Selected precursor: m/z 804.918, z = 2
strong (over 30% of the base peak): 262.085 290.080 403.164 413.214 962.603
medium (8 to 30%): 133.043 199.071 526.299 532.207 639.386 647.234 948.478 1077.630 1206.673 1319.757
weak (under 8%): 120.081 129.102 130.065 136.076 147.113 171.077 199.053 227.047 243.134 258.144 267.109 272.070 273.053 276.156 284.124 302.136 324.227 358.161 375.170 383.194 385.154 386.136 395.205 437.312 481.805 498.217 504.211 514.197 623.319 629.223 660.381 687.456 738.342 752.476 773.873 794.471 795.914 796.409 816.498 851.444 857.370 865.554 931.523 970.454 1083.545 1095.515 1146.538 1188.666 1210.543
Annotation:
- y1-H2O, 129.102
- a1, 133.043
- y1, 147.113
- int(EL), 243.134
- y2-H2O, 258.144
- a2, 262.085
- int(HE), 267.109
- b2-H2O, 272.070
- y2, 276.156
- b2, 290.080
- int(PLI), 324.227
- int(LED), 358.161
- a3, 375.170
- b3-H2O, 385.154
- y3-H2O, 395.205
- b3, 403.164
- y3, 413.214
- int(PLIL), 437.312
- y8 2+, 481.805
- a4, 504.211
- b4-H2O, 514.197
- y4, 526.299
- b4, 532.207
- b5-H2O, 629.223
- y5, 639.386
- b5, 647.234
- y11 2+, 660.381
- int(PLILIH), 687.456
- precursor-H2O 2+, 795.914
- precursor-NH3 2+, 796.409
- b7, 857.370
- y7, 865.554
- y8, 962.603
- b8, 970.454
- y9, 1077.630
- b9, 1083.545
- y10-H2O, 1188.666
- y10, 1206.673
- y11, 1319.757
Hits:
1) C(cam)ELEDPLILIHEK, probability 99%
Calculated monoisotopic mass: 1607.8229 Da
Bond coverage: 11 of 12
Order taken from the database: C1-E2

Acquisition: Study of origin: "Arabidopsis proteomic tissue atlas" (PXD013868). The sample comes from Arabidopsis thaliana. Recorded for this sample: strain: Columbia-0; genotype: wild type. The digest was prepared with trypsin. The measurements used Q Exactive HF as the mass spectrometer and HCD for fragmentation.